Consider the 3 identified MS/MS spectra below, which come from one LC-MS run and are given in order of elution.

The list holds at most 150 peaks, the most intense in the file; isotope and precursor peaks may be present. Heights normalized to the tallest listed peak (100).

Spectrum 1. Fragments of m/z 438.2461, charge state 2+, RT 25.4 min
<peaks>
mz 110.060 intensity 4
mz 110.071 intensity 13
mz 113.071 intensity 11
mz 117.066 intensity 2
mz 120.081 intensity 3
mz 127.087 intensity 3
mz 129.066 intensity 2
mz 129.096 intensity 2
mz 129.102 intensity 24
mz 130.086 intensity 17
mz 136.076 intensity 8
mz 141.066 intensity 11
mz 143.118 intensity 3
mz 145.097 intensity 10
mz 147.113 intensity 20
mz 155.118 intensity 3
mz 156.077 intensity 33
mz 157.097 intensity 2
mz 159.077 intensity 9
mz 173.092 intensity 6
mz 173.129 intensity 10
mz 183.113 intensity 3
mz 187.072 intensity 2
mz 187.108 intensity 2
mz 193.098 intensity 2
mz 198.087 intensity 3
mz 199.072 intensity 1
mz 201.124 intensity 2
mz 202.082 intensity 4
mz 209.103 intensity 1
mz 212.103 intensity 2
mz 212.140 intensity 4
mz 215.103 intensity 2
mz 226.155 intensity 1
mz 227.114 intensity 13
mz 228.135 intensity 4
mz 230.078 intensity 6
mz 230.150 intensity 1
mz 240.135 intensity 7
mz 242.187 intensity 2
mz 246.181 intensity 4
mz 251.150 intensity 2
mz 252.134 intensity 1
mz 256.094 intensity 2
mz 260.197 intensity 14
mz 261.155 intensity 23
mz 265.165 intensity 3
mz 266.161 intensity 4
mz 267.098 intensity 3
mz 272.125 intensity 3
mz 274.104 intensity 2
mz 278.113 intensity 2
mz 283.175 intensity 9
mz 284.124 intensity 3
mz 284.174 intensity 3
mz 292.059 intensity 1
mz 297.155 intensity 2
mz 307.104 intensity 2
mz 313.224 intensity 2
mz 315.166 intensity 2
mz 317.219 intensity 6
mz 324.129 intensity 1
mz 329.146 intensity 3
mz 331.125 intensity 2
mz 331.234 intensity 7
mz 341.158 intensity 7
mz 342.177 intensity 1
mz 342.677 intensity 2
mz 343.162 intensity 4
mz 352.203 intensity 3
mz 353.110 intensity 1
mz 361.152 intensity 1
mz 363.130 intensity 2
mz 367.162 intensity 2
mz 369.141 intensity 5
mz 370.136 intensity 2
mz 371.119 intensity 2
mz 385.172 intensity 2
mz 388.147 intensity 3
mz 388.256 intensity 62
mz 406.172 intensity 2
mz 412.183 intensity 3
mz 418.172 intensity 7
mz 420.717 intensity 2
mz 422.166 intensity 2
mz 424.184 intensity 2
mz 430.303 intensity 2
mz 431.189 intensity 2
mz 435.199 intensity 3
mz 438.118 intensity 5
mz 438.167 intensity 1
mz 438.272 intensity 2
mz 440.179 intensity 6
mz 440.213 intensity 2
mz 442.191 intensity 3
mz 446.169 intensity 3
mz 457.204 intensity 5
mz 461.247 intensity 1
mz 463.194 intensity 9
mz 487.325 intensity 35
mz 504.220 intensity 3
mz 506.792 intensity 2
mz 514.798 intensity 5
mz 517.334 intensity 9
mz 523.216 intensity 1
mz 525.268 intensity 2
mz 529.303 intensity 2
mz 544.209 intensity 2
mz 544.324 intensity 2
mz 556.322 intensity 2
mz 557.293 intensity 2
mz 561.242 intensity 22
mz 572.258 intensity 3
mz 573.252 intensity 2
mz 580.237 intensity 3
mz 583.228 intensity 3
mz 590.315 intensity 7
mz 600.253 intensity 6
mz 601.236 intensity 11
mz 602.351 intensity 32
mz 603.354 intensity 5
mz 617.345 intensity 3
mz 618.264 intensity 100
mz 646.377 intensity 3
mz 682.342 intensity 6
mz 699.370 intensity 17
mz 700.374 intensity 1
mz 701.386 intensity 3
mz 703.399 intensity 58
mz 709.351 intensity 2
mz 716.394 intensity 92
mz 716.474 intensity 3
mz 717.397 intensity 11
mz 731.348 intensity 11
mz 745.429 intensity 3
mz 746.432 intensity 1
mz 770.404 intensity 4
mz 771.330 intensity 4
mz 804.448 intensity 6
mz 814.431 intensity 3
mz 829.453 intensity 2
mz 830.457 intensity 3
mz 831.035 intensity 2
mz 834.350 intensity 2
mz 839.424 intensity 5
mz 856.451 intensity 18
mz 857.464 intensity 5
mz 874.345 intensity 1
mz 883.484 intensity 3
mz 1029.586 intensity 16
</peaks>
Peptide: ATGESIAVK, good, 90%
Cleavages seen: 8 of 8 | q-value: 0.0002 | Protein match: Protein artemis (DCLRE1C, Q96SD1)
Annotated peaks:
147.11  y_1
246.18  y_2
317.22  y_3
430.30  y_4
517.33  y_5
646.38  y_6
703.40  y_7
352.20  y_7^2
804.45  y_8
173.09  b_2
129.10  y_1-H2O
130.09  y_1-NH3
212.10  b_3-H2O
145.10  a_2
Looks chimeric with: GTNDVGALK, charge 2, m/z 437.74; its peaks: b_2 159.08, y_2 260.20, y_3 331.23, b_4 388.15, y_4 388.26, y_5 487.33, y_6 602.35, y_7 716.39

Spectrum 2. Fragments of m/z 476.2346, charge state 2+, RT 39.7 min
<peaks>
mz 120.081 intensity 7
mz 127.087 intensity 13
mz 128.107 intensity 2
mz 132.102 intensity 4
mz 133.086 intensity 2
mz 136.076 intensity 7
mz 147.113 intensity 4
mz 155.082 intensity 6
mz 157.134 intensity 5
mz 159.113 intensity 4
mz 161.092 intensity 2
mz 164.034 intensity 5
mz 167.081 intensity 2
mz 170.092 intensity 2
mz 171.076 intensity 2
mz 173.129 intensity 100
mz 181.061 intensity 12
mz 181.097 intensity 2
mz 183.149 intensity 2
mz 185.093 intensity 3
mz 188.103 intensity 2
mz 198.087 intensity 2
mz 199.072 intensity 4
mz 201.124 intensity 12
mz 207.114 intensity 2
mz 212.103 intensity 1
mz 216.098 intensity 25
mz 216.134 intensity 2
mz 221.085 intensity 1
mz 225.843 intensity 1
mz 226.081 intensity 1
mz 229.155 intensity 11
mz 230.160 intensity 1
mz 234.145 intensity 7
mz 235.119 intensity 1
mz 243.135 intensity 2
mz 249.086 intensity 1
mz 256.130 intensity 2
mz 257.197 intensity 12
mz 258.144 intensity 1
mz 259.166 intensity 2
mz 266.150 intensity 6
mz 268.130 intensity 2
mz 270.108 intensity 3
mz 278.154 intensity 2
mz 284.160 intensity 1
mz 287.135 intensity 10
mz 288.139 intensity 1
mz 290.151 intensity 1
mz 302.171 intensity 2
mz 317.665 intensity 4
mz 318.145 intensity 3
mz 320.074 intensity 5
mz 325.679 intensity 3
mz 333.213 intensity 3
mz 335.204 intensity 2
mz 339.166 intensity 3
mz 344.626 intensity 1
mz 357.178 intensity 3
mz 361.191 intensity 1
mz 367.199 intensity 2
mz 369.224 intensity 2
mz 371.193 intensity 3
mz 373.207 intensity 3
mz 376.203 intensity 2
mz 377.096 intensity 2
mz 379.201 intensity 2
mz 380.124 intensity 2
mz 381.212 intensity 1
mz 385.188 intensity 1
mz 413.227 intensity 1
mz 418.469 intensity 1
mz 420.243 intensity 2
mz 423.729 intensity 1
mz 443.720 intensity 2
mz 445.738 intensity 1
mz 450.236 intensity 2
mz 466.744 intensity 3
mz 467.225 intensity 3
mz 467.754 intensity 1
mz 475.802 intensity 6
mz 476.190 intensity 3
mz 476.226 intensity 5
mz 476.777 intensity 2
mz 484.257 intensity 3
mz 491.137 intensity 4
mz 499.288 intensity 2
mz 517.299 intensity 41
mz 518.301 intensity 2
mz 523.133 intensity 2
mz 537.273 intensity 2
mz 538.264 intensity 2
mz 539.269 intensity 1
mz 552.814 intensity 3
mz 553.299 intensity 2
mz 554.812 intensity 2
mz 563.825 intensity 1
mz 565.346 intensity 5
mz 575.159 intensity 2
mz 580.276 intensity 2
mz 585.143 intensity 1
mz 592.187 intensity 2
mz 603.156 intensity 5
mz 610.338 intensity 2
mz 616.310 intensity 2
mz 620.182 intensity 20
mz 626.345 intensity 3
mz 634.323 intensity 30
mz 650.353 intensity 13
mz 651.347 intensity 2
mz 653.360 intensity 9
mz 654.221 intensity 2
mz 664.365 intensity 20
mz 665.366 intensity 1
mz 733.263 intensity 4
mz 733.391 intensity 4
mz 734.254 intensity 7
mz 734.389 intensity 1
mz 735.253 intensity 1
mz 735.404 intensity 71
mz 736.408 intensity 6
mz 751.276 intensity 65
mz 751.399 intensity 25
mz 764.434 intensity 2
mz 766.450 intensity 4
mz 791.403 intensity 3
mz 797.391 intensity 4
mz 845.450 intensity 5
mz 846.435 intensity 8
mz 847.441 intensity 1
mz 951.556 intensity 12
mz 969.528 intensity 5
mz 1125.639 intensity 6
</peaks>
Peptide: GPYPSATKM, good, 90%
Cleavages seen: 6 of 8 | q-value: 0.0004 | Protein match: Cyclic AMP-responsive element-binding protein 3-like protein 2 (CREB3L2, Q70SY1)
Annotated peaks:
278.15  y_2
379.20  y_3
450.24  y_4
537.27  y_5
634.32  y_6
317.67  y_6^2
797.39  y_7
155.08  b_2
318.15  b_3
361.19  y_3-H2O
616.31  y_6-H2O
127.09  a_2
290.15  a_3
467.23  parent-H2O^2
136.08  Y immonium
Looks chimeric with: SQAFPSVSK, charge 2, m/z 475.75; its peaks: y_1 147.11, b_2 216.10, y_2 234.15, b_3 287.14, y_3 333.21, y_4 420.24, y_5 517.30, y_6 664.37, y_7 735.40

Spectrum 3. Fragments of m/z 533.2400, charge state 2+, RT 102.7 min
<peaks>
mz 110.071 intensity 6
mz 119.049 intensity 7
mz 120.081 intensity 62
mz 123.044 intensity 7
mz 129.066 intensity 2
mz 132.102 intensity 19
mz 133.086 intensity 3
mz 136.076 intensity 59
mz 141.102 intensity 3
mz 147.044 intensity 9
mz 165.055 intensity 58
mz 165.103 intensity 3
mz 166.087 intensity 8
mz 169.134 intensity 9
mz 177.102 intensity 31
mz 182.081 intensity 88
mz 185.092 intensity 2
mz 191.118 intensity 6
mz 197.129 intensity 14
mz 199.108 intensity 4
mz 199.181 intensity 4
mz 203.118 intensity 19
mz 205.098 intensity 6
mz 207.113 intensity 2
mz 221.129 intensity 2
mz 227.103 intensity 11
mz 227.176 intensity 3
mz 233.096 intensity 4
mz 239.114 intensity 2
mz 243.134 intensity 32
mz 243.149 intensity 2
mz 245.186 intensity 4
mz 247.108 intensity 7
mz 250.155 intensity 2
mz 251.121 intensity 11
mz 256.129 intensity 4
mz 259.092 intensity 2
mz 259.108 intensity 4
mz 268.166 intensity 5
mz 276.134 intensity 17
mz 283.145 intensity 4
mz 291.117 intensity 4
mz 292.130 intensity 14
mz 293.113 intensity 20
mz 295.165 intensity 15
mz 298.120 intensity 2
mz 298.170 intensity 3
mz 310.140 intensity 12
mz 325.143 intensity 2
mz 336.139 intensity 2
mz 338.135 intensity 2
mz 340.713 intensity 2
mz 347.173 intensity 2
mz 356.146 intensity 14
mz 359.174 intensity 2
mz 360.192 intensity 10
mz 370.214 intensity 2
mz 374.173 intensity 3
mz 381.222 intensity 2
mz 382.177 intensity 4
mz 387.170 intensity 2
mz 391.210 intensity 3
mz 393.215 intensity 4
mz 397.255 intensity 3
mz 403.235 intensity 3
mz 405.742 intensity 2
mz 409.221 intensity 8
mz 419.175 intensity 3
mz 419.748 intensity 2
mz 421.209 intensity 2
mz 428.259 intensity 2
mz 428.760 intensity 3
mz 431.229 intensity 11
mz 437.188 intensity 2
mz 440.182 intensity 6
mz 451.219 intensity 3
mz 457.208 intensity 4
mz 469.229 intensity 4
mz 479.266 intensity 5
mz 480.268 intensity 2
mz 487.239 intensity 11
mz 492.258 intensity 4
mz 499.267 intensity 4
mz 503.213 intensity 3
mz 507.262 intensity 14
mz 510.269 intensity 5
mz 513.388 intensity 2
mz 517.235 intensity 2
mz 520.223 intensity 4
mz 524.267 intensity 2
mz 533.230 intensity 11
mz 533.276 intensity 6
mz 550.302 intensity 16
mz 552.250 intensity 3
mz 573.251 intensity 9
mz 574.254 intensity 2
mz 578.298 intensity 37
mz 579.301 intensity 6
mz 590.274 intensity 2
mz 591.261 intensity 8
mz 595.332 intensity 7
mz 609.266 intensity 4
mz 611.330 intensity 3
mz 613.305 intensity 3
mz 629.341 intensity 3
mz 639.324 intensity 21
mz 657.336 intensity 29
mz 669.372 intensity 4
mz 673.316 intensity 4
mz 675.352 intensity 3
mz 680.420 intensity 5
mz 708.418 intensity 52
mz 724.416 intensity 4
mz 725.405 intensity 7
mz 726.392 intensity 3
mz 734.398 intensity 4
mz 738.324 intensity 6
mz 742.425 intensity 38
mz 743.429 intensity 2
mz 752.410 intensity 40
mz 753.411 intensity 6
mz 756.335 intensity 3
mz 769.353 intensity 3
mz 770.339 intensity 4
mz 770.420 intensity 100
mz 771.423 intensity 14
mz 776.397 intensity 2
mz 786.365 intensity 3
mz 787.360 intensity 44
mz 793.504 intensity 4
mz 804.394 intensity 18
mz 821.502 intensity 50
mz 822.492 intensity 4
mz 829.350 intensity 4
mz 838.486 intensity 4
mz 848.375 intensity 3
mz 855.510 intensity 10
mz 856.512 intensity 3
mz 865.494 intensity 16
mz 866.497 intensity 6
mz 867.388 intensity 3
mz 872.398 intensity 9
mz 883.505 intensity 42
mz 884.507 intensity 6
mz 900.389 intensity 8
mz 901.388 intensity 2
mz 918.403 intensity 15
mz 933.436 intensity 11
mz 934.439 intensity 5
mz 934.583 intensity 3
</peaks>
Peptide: GFMTTAFQY, firm, 98%
Cleavages seen: 6 of 8 | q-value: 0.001 | Protein match: Cathepsin S (CTSS, P25774)
Annotated peaks:
182.08  y_1
310.14  y_2
457.21  y_3
205.10  b_2
336.14  b_3
437.19  b_4
609.27  b_6
756.34  b_7
292.13  y_2-H2O
293.11  y_2-NH3
440.18  y_3-NH3
419.18  b_4-H2O
520.22  b_5-H2O
591.26  b_6-H2O
738.32  b_7-H2O
177.10  a_2
347.17  int(AFQ)
421.21  int(TTAF)
120.08  F immonium
136.08  Y immonium

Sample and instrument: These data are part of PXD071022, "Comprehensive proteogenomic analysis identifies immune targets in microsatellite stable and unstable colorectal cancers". The sample was sourced from Homo sapiens. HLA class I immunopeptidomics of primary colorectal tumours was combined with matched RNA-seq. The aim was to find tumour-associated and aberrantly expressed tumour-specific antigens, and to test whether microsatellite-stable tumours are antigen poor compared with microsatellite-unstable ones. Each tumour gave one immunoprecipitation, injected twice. The sample: material: primary tumor tissue (colon); clinical group: colorectal adenocarcinoma; extract: HLA class I peptides (W6/32 immunoprecipitation). Note that the peptides were measured with no protease digestion. The spectra were recorded on Orbitrap Ascend.